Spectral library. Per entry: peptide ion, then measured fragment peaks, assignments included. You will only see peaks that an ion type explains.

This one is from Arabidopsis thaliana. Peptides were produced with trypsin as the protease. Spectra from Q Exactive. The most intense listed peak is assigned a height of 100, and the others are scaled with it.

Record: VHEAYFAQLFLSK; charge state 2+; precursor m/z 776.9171
366.182 ... 30 b3
437.222 ... 12 b4
494.302 ... 14 y4
572.287 ... 4 a5
582.262 ... 3 b5-H2O
600.278 ... 9 b5
607.388 ... 10 y5
727.383 ... 46 y12 2+
735.440 ... 8 y6
747.351 ... 11 b6
806.491 ... 12 y7
818.390 ... 11 b7
946.444 ... 22 b8
953.547 ... 21 y8
1059.530 ... 20 b9
1116.614 ... 27 y9
1187.651 ... 52 y10
1206.601 ... 17 b10
1298.677 ... 10 y11-H2O
1316.693 ... 100 y11
Reliability: near certain

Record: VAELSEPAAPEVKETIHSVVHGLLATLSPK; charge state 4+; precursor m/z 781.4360
518.812 ... 2 y10 2+
545.328 ... 2 y5
616.369 ... 2 y6
752.432 ... 26 y21 3+
776.120 ... 12 y22 3+
832.143 ... 100 y24 3+
842.535 ... 2 y8
899.562 ... 10 y9
904.163 ... 16 y26 3+
965.569 ... 5 y18 2+
1036.613 ... 17 y10
1094.522 ... 3 b11
1128.146 ... 78 y21 2+
1135.682 ... 6 y11
1163.658 ... 14 y22 2+
1199.182 ... 10 y23 2+
1247.706 ... 43 y24 2+
1321.776 ... 8 y13
1458.831 ... 12 y14
Reliability: near certain

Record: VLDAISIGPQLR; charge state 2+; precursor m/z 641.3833
399.236 ... 24 y3-NH3
513.319 ... 13 y4
553.308 ... 5 y5-NH3
570.340 ... 42 y5
683.424 ... 22 y6
770.454 ... 100 y7
883.539 ... 34 y8
954.581 ... 20 y9
1069.605 ... 72 y10
Reliability: near certain